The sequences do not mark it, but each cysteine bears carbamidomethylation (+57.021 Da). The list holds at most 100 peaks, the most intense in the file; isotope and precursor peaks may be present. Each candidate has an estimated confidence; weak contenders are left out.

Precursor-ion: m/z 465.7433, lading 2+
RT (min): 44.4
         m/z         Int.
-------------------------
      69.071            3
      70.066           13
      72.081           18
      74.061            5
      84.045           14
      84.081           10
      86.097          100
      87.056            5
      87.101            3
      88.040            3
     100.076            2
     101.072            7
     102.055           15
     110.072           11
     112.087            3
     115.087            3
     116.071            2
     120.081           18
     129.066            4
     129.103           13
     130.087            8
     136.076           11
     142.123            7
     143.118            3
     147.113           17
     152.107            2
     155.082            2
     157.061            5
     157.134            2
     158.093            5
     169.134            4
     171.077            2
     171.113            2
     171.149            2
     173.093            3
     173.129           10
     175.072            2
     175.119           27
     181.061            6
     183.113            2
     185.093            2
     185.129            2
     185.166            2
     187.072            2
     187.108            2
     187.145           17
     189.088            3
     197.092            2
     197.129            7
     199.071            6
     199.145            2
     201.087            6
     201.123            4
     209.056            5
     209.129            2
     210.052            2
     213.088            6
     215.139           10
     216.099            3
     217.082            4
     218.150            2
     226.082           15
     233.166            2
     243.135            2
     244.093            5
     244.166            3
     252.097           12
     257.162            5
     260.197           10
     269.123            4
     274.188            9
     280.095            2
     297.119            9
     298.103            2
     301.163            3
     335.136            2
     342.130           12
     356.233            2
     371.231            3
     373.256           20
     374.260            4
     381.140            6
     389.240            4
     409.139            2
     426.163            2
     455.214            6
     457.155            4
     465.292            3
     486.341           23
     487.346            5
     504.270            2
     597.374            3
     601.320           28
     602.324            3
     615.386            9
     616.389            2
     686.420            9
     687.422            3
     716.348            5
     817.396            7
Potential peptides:
  ITDPDELK, secure
Mods: none
Formula: C40H67N9O16
Calculated mass: 929.4706 Da
Mass error: +1.6 ppm
Explained intensity: 45%
Bond coverage: 7 of 7
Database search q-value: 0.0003
Organism: Caenorhabditis elegans
Precursor neutral mass: 929.472 Da
Peak annotations:
147.11,y1
260.20,y2
389.24,y3
504.27,y4
601.32,y5
301.16,y5(2+)
716.35,y6
817.40,y7
215.14,b2
129.10,y1-H2O
130.09,y1-NH3
371.23,y3-H2O
197.13,b2-H2O
187.15,a2
342.13,int. PDE
455.21,int. PDEL
457.16,int. DPDE
70.07,Imm-P
74.06,Imm-T
84.05,Imm-E-H2O
84.08,Imm-K-NH3
86.10,Imm-L/I
88.04,Imm-D
102.06,Imm-E
87.10,Imm-L/I M+1
602.32,y5 M+1
Apparently also in the isolation window: ENAEIVVR (2+), giving y1 175.12, b2 244.09, y2 274.19, y3 373.26, y4 486.34, y5 615.39, y6 686.42

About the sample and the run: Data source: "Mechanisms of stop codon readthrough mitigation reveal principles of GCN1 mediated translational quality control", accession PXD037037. The study's record names Caenorhabditis elegans and Homo sapiens. The study examines how metazoan cells clear proteins made by stop codon readthrough into the 3′UTR, involving the BAG6 chaperone complex and the ribosome collision sensor GCN1. Proteomics covers affinity pull-downs (GFP-Trap interactome and mRNA pull-down of a YFP reporter) from C. elegans and samples from human HEK293 cells. Digestion was done with trypsin. Recorded with HCD fragmentation (instrument: Q Exactive HF).